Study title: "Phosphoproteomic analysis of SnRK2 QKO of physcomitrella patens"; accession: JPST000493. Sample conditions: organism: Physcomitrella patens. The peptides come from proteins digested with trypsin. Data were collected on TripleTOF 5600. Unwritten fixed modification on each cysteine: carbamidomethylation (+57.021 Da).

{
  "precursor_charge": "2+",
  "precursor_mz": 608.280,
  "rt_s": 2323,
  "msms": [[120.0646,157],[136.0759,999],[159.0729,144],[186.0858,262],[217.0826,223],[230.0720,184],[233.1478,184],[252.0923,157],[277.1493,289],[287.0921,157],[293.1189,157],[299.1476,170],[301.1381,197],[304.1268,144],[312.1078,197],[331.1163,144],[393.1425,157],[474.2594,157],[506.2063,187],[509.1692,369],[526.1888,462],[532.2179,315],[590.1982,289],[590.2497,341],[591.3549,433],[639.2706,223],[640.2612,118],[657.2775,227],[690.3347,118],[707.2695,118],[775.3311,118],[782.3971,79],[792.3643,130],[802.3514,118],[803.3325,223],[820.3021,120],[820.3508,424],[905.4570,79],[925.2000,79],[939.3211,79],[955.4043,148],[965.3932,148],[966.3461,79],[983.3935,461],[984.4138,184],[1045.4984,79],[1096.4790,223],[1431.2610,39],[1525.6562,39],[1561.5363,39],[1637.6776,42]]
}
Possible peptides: {"EGQNDIYYIT": "likely, 70%"}
Neutral mass: 1214.545 Da
Labelled peaks: y1+ at 120.0646 | imm. Y at 136.0759 | a2+ at 159.0729 | y2+ at 233.1478 | b5-H2O+ at 526.1888 | b6-H2O+ at 639.2706 | b6-NH3+ at 640.2612 | b6+ at 657.2775 | b7+ at 820.3508 | a8+ at 955.4043 | b8-H2O+ at 965.3932 | b8+ at 983.3935 | b9+ at 1096.4790